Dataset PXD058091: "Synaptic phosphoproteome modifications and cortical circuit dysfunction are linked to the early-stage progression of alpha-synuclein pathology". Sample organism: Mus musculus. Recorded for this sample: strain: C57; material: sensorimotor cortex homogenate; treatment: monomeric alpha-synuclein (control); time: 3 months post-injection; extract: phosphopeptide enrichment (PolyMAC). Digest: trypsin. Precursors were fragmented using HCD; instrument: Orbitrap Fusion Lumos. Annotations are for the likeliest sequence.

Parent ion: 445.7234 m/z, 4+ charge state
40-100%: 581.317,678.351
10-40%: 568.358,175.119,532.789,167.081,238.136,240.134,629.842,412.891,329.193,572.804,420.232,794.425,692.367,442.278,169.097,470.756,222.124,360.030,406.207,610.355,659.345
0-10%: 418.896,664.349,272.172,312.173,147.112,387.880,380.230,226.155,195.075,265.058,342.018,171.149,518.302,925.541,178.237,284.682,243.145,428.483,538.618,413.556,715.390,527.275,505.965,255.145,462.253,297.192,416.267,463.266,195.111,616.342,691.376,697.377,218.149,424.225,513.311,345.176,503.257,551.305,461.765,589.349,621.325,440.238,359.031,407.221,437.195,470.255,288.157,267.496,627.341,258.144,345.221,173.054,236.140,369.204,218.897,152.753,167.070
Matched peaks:
mz,ion
175.119,y1
312.173,y2
440.238,y3
527.275,y4
697.377,y6
794.425,y7
532.789,y10 2+
581.317,y11 2+
387.880,y11 3+
629.842,y12 2+
420.232,y12 3+
258.144,b2
572.804,y11-NH3 2+
621.325,y12-NH3 2+
664.349,y13-H3PO4 2+
240.134,b2-H2O
169.097,b3-H2O 2+
424.225,b4-H3PO4
Best candidate: EKPS(+79.97)PPGGRPGLSQHR [99%]
Modifications: phosphorylation on S4 | Molecular formula: C72H119N26O25P | Theoretical neutral mass: 1778.8577 Da | Protein: Adhesion G protein-coupled receptor B2 (Adgrb2, Q8CGM1) | Order not shown by the fragments: E1-K2, P3-S4, G7-R9, G11-L12